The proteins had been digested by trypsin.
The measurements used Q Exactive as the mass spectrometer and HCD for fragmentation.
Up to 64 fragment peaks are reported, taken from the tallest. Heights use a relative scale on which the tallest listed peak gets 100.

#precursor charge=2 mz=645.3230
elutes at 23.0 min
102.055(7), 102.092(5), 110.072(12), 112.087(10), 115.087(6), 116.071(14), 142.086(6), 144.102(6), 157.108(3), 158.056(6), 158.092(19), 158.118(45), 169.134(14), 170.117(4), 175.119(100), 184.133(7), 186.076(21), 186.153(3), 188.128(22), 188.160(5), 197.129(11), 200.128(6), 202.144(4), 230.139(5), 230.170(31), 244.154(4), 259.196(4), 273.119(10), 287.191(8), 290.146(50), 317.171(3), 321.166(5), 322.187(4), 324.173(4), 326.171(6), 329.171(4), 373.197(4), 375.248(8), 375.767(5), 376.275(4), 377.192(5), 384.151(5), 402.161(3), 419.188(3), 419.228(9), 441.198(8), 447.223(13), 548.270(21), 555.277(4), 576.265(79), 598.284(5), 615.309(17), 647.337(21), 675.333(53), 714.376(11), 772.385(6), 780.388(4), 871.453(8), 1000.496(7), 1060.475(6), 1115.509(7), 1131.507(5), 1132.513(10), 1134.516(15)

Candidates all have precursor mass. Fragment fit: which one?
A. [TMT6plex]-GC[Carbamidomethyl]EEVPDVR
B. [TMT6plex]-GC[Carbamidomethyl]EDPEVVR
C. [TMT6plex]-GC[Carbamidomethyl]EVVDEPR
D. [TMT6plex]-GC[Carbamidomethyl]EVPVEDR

D.

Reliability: 0.99
Annotated peaks:
175.119 → y1
290.146 → y2
419.188 → y3
615.309 → y5
714.376 → y6
287.191 → b1
447.223 → b2
576.265 → b3
675.333 → b4
772.385 → b5
871.453 → b6
1000.496 → b7
157.108 → y1-18
158.092 → y1-17
273.119 → y2-17
402.161 → y3-17
598.284 → y5-17
259.196 → a1
419.228 → a2
548.270 → a3
647.337 → a4
169.134 → int. VP-28
197.129 → int. VP
326.171 → int. EVP
441.198 → int. PVED
102.055 → Imm-E
112.087 → Imm-R-17
230.170 → tag ion